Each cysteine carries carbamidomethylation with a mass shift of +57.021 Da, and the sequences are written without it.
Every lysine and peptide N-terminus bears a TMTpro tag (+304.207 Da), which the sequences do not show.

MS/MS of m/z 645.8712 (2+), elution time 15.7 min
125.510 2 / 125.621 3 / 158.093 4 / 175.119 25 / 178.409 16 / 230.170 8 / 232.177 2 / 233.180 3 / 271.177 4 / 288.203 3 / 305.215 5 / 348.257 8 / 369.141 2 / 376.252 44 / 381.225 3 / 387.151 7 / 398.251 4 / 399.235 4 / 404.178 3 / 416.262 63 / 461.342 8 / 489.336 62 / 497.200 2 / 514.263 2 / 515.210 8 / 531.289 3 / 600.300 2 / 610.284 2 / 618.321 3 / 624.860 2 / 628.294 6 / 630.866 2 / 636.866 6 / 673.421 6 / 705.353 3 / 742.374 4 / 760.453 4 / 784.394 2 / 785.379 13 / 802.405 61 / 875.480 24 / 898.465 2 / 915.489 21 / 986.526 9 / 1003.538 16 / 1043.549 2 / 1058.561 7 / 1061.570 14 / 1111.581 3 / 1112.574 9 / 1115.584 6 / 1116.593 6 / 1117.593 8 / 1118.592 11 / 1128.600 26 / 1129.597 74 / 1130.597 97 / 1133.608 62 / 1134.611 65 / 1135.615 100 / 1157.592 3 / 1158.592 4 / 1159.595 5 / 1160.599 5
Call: AIPSSDQIR [confident, 99%]
Monoisotopic mass: 1289.7264 Da | Explained intensity: 43% | Bonds covered: 8 of 8 | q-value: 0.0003 | Species: Homo sapiens | Residues whose order the peaks leave open: none
Matched peaks:
  158.093 y1-NH3+
  175.119 y1+
  271.177 y2-NH3+
  288.203 y2+
  305.215 cleaved tag
  348.257 a1+
  376.252 b1+
  387.151 int. PSSD
  398.251 y3-H2O+
  399.235 y3-NH3+
  416.262 y3+
  461.342 a2+
  489.336 b2+
  514.263 y4-NH3+
  515.210 int. PSSDQ
  531.289 y4+
  618.321 y5+
  628.294 int. PSSDQI
  636.866 parent-H2O++
  673.421 b4+
  705.353 y6+
  760.453 b5+
  784.394 y7-H2O+
  785.379 y7-NH3+
  802.405 y7+
  875.480 b6+
  898.465 y8-NH3+
  915.489 y8+
  1003.538 b7+

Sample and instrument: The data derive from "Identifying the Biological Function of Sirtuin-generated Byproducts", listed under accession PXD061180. The material is from Homo sapiens. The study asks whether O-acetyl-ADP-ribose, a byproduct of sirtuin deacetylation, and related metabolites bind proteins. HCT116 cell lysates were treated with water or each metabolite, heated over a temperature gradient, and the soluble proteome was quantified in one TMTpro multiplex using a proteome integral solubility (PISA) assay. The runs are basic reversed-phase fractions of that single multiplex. Peptides were generated by digestion with trypsin. The instrument in this experiment was Orbitrap Fusion Lumos; ions were fragmented by HCD.